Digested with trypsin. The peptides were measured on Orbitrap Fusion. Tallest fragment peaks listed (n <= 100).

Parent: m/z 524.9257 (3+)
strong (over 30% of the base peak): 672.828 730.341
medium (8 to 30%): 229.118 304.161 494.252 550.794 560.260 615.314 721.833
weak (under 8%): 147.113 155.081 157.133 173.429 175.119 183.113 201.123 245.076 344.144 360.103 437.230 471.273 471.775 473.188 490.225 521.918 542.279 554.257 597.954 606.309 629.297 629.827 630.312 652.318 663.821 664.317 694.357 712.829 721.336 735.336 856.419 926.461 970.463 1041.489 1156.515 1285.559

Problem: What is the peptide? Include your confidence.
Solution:
1) IDDELNNIRGEER (99%)

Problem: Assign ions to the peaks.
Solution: 175.119 = y1; 304.161 = y2; 490.225 = y4; 437.230 = y7++; 494.252 = y8++; 550.794 = y9++; 615.314 = y10++; 672.828 = y11++; 730.341 = y12++; 229.118 = b2; 344.144 = b3; 473.188 = b4; 542.279 = b9++; 629.297 = y5-NH3; 856.419 = y7-NH3; 970.463 = y8-NH3; 606.309 = y10-H2O++; 663.821 = y11-H2O++; 664.317 = y11-NH3++; 721.336 = y12-H2O++; 721.833 = y12-NH3++; 201.123 = a2; 245.076 = DE internal; 360.103 = DDE internal

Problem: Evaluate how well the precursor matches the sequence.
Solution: The computed m/z is 524.9253; the error is therefore +0.8 ppm.

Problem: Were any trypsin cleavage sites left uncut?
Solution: Total missed: 1 (after R9).

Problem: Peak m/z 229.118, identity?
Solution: m/z: 229.118 | Ion: b2 | Description: the first 2 residues (ID), charge 1+

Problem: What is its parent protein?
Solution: Acetate kinase (ackA, A0A3E2VGQ8, Enterocloster citroniae), residues 355 to 367.